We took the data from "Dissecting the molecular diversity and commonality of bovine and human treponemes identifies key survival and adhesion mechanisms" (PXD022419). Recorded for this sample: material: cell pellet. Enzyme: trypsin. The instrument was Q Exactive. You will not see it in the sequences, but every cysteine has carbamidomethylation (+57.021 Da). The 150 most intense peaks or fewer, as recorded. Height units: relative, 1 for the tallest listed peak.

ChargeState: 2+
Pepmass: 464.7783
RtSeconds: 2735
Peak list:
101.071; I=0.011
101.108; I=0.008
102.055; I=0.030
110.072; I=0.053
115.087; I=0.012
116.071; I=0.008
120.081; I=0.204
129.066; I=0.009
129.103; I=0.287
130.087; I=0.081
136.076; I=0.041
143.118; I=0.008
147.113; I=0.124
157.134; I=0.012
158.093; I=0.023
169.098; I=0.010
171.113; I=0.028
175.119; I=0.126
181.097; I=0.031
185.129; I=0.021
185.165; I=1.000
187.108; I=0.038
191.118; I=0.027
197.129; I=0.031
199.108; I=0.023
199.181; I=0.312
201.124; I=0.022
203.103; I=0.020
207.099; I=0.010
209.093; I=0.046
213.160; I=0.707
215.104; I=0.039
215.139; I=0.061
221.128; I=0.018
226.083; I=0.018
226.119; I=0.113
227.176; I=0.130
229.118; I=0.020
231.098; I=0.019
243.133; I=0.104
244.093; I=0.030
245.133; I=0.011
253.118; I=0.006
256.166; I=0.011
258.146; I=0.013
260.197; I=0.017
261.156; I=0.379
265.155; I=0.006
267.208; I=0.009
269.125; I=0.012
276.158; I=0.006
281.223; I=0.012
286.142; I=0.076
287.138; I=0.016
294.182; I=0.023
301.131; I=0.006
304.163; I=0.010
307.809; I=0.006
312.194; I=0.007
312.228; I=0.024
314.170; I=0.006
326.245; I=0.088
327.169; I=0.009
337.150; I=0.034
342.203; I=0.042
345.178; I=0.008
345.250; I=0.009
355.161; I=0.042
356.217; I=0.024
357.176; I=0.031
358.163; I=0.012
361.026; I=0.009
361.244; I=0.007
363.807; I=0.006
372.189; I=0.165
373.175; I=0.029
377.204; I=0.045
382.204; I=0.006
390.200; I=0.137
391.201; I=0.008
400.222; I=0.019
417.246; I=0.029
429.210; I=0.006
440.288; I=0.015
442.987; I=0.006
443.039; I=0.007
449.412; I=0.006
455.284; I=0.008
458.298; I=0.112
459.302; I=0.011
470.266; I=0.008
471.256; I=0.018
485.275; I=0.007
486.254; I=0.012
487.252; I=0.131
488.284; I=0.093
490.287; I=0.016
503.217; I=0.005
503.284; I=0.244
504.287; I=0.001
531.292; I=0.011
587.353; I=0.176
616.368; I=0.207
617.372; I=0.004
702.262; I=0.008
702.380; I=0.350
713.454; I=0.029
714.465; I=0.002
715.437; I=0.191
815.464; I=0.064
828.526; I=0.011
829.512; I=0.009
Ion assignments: 175.119 is y1 | 304.163 is y2 | 417.246 is y3 | 488.284 is y4 | 587.353 is y5 | 294.182 is y5^2 | 702.380 is y6 | 815.464 is y7 | 227.176 is b2 | 342.203 is b3 | 158.093 is y1-NH3 | 287.138 is y2-NH3 | 400.222 is y3-NH3 | 471.256 is y4-NH3 | 199.181 is a2 | 286.142 is int DVA | 314.170 is int ALE | 102.055 is imm E
Shortlist:
#1 LLDVALER - 0.99
Chemical formula: C41H73N11O13
Monoisotopic mass: 927.5389 Da
Precursor error: +3.4 ppm
Backbone bonds with an ion: 7 of 7
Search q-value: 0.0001
Residues the ladder does not order: none
Looks chimeric with: VLVLLENK, 2+, precursor 464.30. Ions: 147.113 is y1 | 213.160 is b2 | 261.156 is y2 | 312.228 is b3 | 390.200 is y3 | 503.284 is y4 | 616.368 is y5 | 715.437 is y6 | 828.526 is y7